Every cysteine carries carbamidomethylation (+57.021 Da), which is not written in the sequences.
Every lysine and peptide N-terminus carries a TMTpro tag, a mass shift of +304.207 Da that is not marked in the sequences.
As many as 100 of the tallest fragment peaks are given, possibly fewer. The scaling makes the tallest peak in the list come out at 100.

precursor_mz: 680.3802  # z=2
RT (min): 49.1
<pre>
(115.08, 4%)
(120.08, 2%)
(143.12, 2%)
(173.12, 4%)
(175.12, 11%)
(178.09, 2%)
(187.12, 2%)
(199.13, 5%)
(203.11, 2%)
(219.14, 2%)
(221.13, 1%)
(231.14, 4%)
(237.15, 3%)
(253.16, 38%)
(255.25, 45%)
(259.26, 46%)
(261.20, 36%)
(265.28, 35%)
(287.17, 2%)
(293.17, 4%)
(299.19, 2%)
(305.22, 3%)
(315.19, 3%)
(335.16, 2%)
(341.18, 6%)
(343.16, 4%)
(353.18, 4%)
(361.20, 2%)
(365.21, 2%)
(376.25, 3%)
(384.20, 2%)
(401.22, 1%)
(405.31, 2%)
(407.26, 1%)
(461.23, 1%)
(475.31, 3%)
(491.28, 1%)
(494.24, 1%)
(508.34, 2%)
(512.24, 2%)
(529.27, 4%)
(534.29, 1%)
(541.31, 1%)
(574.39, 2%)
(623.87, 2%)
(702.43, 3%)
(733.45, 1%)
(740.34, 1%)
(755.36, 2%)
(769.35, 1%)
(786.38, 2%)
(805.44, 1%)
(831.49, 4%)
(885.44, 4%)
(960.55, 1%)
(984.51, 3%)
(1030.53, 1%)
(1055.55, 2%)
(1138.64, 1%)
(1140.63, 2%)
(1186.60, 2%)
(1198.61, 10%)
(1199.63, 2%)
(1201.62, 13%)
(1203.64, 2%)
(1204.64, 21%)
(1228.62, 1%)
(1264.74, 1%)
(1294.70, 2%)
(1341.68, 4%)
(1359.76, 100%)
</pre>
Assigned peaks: 175.12 y1 +R, 401.22 y3 +PE, 529.27 y4 +Q, 786.38 y6 +QE, 885.44 y7 +V, 984.51 y8 +V, 376.25 b1 +A, 475.31 b2 +V, 574.39 b3 +V, 702.43 b4 +Q, 831.49 b5 +E, 512.24 y4-NH3, 769.35 y6-NH3, 1359.76 precursor
Call: AVVQEQPER [good, 90%]
PTMs: only the fixed ones; Share of listed intensity explained: 29%; Cleavages seen: 7 of 8; Species: Cricetulus griseus; Residues the ladder does not order: P7-E8

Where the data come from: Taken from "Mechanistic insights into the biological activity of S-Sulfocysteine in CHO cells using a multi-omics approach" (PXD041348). Organism of origin: Cricetulus griseus. Sample details: run type: fraction series; strain: CHO-K1 GS; material: cells; extract: tryptic peptides, high pH reversed-phase fraction; fraction: fraction 1. The protease used was trypsin. These spectra were measured on timsTOF Pro.